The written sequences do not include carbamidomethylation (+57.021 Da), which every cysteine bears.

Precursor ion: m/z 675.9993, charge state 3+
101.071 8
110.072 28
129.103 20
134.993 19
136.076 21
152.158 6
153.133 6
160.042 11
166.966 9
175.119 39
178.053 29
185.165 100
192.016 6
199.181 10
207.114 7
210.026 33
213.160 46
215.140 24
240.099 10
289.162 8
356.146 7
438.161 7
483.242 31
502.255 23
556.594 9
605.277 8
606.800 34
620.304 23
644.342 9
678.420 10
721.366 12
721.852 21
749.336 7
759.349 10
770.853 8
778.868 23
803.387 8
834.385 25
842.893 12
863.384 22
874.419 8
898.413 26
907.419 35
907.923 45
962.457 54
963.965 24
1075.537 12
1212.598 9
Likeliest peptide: VLEQDTQHIVNEHGHNR [99%]
Mods: none
Molecular formula: C84H132N30O29
Share of listed intensity explained: 65%
Measured neutral mass: 2024.976 Da
Order not shown by the fragments: T6-Q7, G14-H15
Labelled peaks: 101.071: imm(Q) | 110.072: imm(H) | 175.119: y1 | 185.165: a2 | 213.160: b2 | 289.162: y2 | 483.242: y4 | 606.800: y10 2+ | 620.304: y5 | 721.366: y12 2+ | 749.336: y6 | 778.868: y13 2+ | 834.385: y14-NH3 2+ | 842.893: y14 2+ | 863.384: y7 | 898.413: y15-H2O 2+ | 907.419: y15 2+ | 907.923: y15 2+ M+1 | 962.457: y8 | 963.965: y16 2+ | 1075.537: y9 | 1212.598: y10

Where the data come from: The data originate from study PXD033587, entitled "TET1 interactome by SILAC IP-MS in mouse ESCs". The sample under study is from Mus musculus. The study asks whether TET1 has catalytic activity-independent functions at bivalent genes in mouse embryonic stem cells by mapping its protein interactome. FLAG-tagged TET1 immunoprecipitates were compared with empty-vector immunoprecipitates by SILAC, in two label-swapped biological replicates. The sample: material: embryonic stem cells; silac mix: Tet1 FLAG IP (light) vs empty vector IP (heavy). The digest was prepared with trypsin. Instrument: LTQ Orbitrap Velos; fragmentation: HCD.